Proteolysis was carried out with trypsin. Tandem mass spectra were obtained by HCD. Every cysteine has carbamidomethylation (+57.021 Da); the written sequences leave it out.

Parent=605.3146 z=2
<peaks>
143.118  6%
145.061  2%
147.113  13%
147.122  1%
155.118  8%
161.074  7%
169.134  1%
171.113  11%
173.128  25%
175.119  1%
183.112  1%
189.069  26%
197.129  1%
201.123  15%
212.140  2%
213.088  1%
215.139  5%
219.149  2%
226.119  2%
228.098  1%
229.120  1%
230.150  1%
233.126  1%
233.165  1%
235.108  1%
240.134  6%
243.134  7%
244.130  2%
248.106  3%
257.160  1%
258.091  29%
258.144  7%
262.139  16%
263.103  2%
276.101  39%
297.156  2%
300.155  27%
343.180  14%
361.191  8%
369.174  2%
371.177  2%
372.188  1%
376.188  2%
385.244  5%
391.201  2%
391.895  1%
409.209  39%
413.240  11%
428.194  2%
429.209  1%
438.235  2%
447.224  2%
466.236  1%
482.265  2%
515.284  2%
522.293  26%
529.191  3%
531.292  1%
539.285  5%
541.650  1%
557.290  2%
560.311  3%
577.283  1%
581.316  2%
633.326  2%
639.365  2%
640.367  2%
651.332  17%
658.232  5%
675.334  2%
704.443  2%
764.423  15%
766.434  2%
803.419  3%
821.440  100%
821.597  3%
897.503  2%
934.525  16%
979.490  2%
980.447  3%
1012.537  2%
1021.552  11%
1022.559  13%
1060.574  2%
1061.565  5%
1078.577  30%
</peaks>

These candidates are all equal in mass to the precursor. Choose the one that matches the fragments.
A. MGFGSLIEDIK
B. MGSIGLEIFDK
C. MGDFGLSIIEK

Final answer: B, MGSIGLEIFDK. Series b and y, matched ions: 4 for A, 12 for B and 4 for C.

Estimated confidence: 99%
Peaks accounted for: 147.113 = y1, 262.139 = y2, 409.209 = y3, 522.293 = y4, 651.332 = y5, 764.423 = y6, 821.440 = y7, 934.525 = y8, 1021.552 = y9, 1078.577 = y10, 189.069 = b2, 276.101 = b3, 244.130 = y2-H2O, 391.201 = y3-H2O, 633.326 = y5-H2O, 1060.574 = y10-H2O, 258.091 = b3-H2O, 371.177 = b4-H2O, 428.194 = b5-H2O, 161.074 = a2, 248.106 = a3, 143.118 = int. IG-CO, 145.061 = int. GS, 171.113 = int. IG, 173.128 = int. SI-CO, 183.112 = int. SI-H2O, 201.123 = int. SI, 215.139 = int. LE-CO, 235.108 = int. FD-CO, 240.134 = int. GSI-H2O, 243.134 = int. LE, 258.144 = int. GSI, 263.103 = int. FD, 300.155 = int. GLE, 376.188 = int. IFD, 413.240 = int. IGLE, 1022.559 = y9 isotope